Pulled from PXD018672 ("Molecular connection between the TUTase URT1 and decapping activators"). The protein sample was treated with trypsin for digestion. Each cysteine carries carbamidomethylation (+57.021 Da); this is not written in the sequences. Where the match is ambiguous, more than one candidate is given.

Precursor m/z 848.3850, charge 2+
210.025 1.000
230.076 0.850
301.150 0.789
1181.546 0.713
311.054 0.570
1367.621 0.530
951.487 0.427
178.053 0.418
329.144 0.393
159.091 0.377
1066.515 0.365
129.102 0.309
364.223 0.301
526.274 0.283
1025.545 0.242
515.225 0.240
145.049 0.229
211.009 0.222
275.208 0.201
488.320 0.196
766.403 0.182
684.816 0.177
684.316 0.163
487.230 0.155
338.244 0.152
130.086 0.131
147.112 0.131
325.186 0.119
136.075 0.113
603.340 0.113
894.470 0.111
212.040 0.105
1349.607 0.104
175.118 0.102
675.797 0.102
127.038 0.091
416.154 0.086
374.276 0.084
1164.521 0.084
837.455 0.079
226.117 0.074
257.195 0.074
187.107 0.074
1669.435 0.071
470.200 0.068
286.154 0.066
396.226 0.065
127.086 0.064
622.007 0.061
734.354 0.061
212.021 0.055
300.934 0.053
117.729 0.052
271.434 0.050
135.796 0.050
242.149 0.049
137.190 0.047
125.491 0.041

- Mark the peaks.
  230.076: b3
301.150: a4
1181.546: y11
1367.621: y12
951.487: y9
329.144: b4
159.091: immonium W
1066.515: y10
129.102: y1-H2O
515.225: b5
275.208: y2
488.320: y4
766.403: y6
684.816: y12^2+ 13C
684.316: y12^2+
487.230: a5
130.086: y1-NH3
147.112: y1
136.075: immonium Y
603.340: y5
894.470: y8
1349.607: y12-H2O
675.797: y12-NH3^2+
374.276: y3
1164.521: y11-NH3
837.455: y7
257.195: y2-H2O
286.154: VW internal

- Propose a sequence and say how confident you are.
  GGDVWDDGGAYDNVKK (99%)

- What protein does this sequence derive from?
  Jacalin-related lectin 35 (JAL35, O04309), residues 166 to 181 (shared; other genes: 2).

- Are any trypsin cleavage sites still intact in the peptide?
  1 skipped, after K15.